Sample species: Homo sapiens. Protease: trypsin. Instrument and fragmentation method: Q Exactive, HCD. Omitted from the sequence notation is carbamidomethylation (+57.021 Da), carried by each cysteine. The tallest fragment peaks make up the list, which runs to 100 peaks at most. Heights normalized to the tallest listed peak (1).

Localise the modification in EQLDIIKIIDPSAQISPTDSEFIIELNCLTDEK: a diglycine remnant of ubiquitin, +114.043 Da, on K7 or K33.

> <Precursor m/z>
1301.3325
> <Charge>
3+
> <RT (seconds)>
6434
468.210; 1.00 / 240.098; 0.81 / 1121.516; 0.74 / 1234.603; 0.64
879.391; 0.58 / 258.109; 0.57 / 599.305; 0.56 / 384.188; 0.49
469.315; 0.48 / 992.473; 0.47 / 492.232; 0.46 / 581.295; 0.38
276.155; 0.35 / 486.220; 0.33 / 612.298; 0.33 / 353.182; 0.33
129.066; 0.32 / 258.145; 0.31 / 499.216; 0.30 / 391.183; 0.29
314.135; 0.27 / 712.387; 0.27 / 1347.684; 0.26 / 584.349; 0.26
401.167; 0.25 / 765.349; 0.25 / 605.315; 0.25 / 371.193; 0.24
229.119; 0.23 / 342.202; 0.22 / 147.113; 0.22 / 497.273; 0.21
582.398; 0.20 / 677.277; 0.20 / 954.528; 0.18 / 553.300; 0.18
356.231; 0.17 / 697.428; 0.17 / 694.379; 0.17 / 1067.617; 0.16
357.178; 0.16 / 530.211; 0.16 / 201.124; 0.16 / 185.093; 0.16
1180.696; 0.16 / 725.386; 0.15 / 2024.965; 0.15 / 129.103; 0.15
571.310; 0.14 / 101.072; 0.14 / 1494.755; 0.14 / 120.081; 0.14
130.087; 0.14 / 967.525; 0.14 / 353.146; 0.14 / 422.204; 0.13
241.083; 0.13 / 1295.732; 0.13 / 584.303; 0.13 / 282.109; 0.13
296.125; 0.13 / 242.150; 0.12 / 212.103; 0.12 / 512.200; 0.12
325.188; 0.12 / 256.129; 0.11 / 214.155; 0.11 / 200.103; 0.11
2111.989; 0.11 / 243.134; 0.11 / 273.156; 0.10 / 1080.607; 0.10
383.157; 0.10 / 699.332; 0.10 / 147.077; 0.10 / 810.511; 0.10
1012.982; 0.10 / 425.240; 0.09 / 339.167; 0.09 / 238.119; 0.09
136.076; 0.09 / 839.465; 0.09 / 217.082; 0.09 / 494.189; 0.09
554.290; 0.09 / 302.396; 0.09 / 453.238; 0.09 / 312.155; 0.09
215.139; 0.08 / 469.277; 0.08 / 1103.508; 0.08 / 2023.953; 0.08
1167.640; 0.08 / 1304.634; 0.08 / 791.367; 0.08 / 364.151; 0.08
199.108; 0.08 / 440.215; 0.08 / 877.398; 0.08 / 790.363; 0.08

Checked against y8 at 992.473, y9 at 1121.516 and y10 at 1234.603: K7 fits, no fit for K33. The location is K7: EQLDIIK(gg)IIDPSAQISPTDSEFIIELNCLTDEK.

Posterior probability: 99%
Assigned peaks: b4-H2O at 468.210; b2-H2O at 240.098; y9 at 1121.516; y10 at 1234.603; y7 at 879.391; b2 at 258.109; b5 at 599.305; internal PSAQ at 384.188; internal IIK(gg) at 469.315; y8 at 992.473; y4 at 492.232; b5-H2O at 581.295; y2 at 276.155; b4 at 486.220; b3-H2O at 353.182; y2-H2O at 258.145; y3 at 391.183; internal PTD at 314.135; b6 at 712.387; y11 at 1347.684; internal SPTD at 401.167; y6 at 765.349; y5 at 605.315; b3 at 371.193; internal LD at 229.119; internal LDI at 342.202; y1 at 147.113; internal PSAQI at 497.273; internal IIK(gg)I at 582.398; internal PTDSEF at 677.277; b7 at 954.528; internal IK(gg) at 356.231; b6-H2O at 694.379; b8 at 1067.617; internal QLD at 357.178; internal PTDSE at 530.211; internal IS at 201.124; internal PS at 185.093; b9 at 1180.696; y17 M+1 at 2024.965; y1-H2O at 129.103; a5 at 571.310; imm(Q) at 101.072; y12 at 1494.755; imm(F) at 120.081; y1-NH3 at 130.087; b2-NH3 at 241.083; b10 at 1295.732; internal PSAQIS at 584.303; internal PTD-H2O at 296.125; internal QL at 242.150; internal PSA at 256.129; internal QL-CO at 214.155; internal AQ at 200.103; internal IE at 243.134; internal PSA-H2O at 238.119; internal TD at 217.082; internal LT at 215.139; y9-H2O at 1103.508; y17 at 2023.953; internal SEF at 364.151; internal PT at 199.108